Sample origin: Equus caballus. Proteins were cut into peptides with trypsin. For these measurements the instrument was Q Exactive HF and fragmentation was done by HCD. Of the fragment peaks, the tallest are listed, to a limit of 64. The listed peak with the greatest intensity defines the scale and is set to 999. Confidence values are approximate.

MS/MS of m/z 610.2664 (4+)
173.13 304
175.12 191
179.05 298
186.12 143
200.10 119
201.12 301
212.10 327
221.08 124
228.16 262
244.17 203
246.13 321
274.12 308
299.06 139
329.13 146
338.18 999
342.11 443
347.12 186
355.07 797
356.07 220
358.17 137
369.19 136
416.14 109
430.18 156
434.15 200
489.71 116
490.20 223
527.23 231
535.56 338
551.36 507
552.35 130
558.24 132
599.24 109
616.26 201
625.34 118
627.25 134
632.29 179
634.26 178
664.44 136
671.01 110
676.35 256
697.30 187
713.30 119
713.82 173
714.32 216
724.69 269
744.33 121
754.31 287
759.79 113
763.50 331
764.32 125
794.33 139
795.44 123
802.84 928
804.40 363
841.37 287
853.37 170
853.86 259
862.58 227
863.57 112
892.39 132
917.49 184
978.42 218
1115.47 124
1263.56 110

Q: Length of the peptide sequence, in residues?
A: Residue count: 19.

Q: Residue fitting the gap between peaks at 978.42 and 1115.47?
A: Subtraction gives 137.05, which matches the residue mass of histidine (H) (137.06).

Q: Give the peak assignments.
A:
- y1 +C[Carbamidomethyl], 179.05
- y2 +Y, 342.11
- y3 +K[Carbamidomethyl], 527.23
- y4 +W, 713.30
- y6 +GA, 841.37
- y7 +H, 978.42
- y7(2+), 489.71
- y8 +H, 1115.47
- y8(2+), 558.24
- y10(2+) +YD, 697.30
- y11(2+) +N, 754.31
- y12(2+) +P, 802.84
- y12(3+), 535.56
- y13(2+) +T, 853.37
- b2 +IS, 201.12
- b5 +WC[Carbamidomethyl]S, 634.26
- y12-17(2+), 794.33
- b3-18, 369.19
- b5-18, 616.26
- a2, 173.13
- internal SWC[Carbamidomethyl], 434.15
- internal PNYD, 490.20
- internal PNYDH, 627.25
- internal PNYDHH, 764.32
- y13(2+) isotope, 853.86

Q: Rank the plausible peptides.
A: ISWC[Carbamidomethyl]SVTPNYDHHGAWK[Carbamidomethyl]YC[Carbamidomethyl] (prob. 90%)

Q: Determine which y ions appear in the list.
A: y1, y2, y3, y4, y6, y7, y8, y10, y11, y12 and y13.